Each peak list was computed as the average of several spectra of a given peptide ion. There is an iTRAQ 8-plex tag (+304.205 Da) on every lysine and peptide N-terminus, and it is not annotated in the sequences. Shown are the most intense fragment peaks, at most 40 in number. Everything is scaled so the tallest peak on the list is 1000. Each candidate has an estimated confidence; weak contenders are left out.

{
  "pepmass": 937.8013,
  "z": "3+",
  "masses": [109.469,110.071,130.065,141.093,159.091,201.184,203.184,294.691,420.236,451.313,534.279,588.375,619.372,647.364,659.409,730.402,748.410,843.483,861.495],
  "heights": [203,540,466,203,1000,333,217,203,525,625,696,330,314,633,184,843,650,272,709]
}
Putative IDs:
* DNLTLWTSDISEEGGDDAHK (0.90)
Calculated monoisotopic mass: 2810.3820 Da
Protein match: 14-3-3-like protein GF14 mu (GRF9, Q96299)
Organism: Arabidopsis thaliana
Order not shown by the fragments: W6-D17
What each peak is: 159.091 immonium W | 730.402 b4-H2O | 861.495 b5 | 534.279 b2 | 748.410 b4 | 647.364 b3 | 451.313 y1 | 110.071 immonium H | 420.236 b1 | 588.375 y2 | 619.372 a3 | 843.483 b5-H2O | 294.691 y2^2 | 659.409 y3

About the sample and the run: Species of origin: Arabidopsis thaliana. MS/MS fragmentation: HCD.